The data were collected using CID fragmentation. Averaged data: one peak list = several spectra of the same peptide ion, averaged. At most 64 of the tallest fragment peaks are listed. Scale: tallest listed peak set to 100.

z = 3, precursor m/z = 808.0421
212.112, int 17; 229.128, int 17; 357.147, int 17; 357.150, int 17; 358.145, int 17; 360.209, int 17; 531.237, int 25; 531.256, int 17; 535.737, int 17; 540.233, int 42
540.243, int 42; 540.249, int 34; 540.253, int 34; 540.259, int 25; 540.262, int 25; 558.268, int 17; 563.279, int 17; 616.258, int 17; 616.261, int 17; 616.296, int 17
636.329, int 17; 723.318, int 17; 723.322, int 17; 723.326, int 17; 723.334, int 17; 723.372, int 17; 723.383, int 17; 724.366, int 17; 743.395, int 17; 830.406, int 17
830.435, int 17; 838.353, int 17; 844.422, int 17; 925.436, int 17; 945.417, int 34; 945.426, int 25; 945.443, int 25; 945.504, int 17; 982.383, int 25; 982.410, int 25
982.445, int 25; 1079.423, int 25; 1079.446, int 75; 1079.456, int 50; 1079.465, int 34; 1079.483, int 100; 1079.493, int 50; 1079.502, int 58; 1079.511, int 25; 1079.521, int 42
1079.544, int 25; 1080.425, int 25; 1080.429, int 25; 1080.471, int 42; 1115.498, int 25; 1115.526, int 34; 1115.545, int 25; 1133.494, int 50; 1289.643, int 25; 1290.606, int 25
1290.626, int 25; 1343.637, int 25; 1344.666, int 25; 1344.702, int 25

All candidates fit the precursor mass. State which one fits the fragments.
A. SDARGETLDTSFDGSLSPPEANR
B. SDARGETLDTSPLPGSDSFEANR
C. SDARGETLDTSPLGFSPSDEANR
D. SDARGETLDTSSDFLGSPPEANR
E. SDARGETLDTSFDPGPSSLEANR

Choice B (SDARGETLDTSPLPGSDSFEANR). Matches (b and y ions) = 6 for A, 14 for B, 9 for C, 6 for D and 6 for E.

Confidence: very high
Interpreted peaks: 357.147 int PGSD, 360.209 y3, 531.237 y10-H2O++, 540.243 y10++, 558.268 b11-H2O++, 616.261 b6, 636.329 y5, 723.334 y6, 830.406 b8, 838.353 y7, 844.422 y16-H2O++, 925.436 y8, 945.426 b9, 982.410 y9, 1079.483 y10, 1115.498 b11-H2O, 1133.494 b11, 1289.643 y12, 1290.626 y12 M+1, 1343.637 b13